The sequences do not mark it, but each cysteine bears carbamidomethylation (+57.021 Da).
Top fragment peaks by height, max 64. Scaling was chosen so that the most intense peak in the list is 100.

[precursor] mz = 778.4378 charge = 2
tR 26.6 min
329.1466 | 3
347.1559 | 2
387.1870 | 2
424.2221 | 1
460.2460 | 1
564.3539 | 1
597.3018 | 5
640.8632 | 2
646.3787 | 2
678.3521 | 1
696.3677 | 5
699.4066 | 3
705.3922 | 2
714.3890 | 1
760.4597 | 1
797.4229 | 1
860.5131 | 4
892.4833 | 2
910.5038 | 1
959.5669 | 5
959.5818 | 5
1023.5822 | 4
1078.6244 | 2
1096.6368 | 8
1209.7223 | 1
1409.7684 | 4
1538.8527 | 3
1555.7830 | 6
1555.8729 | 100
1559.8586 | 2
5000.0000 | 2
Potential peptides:
1. SASTIHVTILKEEK (very high)
Modifications: none | Formula: C68H118N18O23 | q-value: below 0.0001 | Neutral mass: 1554.861 Da
Peak assignments: y5 646.3787 | y7 860.5131 | y8 959.5818 | y9 1096.6368 | y10 1209.7223 | y12++ 699.4066 | b4 347.1559 | b5 460.2460 | b6 597.3018 | b7 696.3677 | b8 797.4229 | b9 910.5038 | b10 1023.5822 | b12++ 640.8632 | b13 1409.7684 | b13++ 705.3922 | y3-H2O 387.1870 | y9-H2O 1078.6244 | b4-H2O 329.1466 | b7-H2O 678.3521 | b9-H2O 892.4833 | precursor 1555.8729

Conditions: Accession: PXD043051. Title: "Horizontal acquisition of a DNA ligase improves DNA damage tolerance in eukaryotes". Sample origin: Adineta vaga. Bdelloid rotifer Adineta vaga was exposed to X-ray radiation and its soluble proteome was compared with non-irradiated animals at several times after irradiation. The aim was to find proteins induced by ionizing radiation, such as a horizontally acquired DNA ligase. Sample details: material: whole animal soluble protein extract. Digestion protease: trypsin. Source instrument: timsTOF Pro.